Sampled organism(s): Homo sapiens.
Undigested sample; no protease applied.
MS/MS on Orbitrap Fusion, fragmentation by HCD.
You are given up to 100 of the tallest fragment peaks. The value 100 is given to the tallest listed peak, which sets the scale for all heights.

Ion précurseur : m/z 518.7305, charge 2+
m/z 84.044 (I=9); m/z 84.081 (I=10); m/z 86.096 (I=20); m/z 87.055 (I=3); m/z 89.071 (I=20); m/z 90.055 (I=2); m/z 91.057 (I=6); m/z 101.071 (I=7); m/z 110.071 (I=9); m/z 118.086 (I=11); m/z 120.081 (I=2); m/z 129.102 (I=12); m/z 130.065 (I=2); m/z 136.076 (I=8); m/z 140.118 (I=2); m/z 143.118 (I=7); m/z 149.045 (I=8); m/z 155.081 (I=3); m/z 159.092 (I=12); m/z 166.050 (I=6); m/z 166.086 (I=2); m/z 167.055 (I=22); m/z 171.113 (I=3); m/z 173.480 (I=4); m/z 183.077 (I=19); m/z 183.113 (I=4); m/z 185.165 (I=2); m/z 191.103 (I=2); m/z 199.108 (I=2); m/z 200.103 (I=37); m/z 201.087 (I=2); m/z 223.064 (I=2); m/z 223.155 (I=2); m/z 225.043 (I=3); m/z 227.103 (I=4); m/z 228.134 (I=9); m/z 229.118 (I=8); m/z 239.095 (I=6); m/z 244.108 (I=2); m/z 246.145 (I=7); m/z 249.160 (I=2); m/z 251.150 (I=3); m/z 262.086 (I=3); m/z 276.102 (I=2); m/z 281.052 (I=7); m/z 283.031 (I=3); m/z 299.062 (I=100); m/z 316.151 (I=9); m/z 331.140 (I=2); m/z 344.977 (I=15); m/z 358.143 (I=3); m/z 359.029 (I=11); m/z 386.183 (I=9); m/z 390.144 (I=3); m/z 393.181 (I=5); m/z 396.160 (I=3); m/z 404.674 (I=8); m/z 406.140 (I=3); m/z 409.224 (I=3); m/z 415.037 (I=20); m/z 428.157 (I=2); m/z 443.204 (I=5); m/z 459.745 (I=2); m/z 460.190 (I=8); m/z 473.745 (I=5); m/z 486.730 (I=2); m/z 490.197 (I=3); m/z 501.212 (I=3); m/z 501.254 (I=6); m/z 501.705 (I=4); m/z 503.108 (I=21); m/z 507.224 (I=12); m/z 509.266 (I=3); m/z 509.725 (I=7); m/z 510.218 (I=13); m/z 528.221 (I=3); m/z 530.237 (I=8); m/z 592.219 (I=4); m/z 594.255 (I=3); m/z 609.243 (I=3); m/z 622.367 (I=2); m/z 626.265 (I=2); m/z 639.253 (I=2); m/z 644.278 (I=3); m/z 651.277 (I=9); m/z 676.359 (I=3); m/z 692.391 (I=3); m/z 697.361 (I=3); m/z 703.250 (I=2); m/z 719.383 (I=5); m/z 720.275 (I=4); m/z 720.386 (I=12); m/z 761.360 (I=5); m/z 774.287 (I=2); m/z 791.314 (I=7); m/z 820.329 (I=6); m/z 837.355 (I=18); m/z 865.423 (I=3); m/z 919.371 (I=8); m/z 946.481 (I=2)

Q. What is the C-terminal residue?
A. Valine, i.e. V.

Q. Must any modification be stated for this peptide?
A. Yes, the peptide bears oxidation on M7.

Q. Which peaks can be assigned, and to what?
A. 84.044: immonium Q-NH3; 87.055: immonium N; 101.071: immonium Q; 118.086: y1; 159.092: immonium W; 183.077: b2-NH3; 200.103: b2; 228.134: y2-H2O; 229.118: y2-NH3; 246.145: y2; 331.140: int WGS; 386.183: b3; 390.144: int NM[Oxidation]Q; 393.181: y3; 406.140: int GSNM[Oxidation]; 443.204: b4; 486.730: parent-CH4SO^2; 490.197: y4-NH3; 507.224: y4; 509.725: parent-H2O^2; 510.218: parent-NH3^2; 530.237: b5; 594.255: y5; 626.265: b6-H2O; 644.278: b6; 651.277: y6; 774.287: b7-NH3; 791.314: b7; 820.329: y7-NH3; 837.355: y7; 919.371: b8

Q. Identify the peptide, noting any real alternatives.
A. AQWGSNM[Oxidation]QV - near certain

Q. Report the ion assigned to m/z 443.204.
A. The peak at m/z 443.204 is the ion b4, which here means the first 4 residues (AQWG), charge 1+.